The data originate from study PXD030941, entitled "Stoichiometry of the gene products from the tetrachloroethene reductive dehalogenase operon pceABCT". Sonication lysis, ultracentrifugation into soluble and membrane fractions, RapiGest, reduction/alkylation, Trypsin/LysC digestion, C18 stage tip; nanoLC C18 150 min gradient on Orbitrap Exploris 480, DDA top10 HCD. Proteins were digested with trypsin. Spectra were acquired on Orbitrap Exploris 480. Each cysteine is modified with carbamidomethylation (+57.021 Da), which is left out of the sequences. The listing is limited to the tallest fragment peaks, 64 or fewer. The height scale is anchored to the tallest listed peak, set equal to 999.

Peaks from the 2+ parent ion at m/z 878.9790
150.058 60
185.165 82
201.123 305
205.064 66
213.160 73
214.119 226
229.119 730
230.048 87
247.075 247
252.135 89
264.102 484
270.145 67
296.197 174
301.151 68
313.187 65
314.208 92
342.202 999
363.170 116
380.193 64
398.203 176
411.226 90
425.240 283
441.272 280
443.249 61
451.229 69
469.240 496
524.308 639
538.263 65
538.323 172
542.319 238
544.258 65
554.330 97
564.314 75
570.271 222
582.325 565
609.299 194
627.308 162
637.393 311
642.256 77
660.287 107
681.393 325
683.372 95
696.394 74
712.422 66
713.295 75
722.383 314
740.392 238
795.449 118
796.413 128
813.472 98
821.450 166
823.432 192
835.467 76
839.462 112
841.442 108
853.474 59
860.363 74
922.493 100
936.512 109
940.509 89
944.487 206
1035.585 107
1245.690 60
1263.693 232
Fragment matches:
- 342.202: b3
- 229.119: b2
- 524.308: b5-H2O
- 582.325: internal-PATQAI
- 469.240: internal-PATQA
- 264.102: y2
- 637.393: b6-H2O
- 201.123: a2
- 441.272: b4
- 247.075: y2-NH3
- 542.319: b5
- 1263.693: b13-H2O
- 214.119: internal-VN
- 944.487: y9
- 398.203: internal-PATQ
- 363.170: y3
- 813.472: b8
- 314.208: a3
- 252.135: internal-TPA-H2O
- 185.165: internal-IV-CO
- 213.160: internal-IV
- 301.151: internal-ATQ
- 270.145: internal-TPA
- 712.422: b7
- 313.187: internal-QAI
- 150.058: y1
Potential peptides:
- DLIVTIGTPATQAIVNM - 0.99
Mods: none
Matched intensity: 60%
Cleavages seen: 9 of 16
Measured neutral mass: 1755.943 Da
Termini: one end was not made by the enzyme
Stretches of unproven order: D1-L2, I6-G7, P9-I14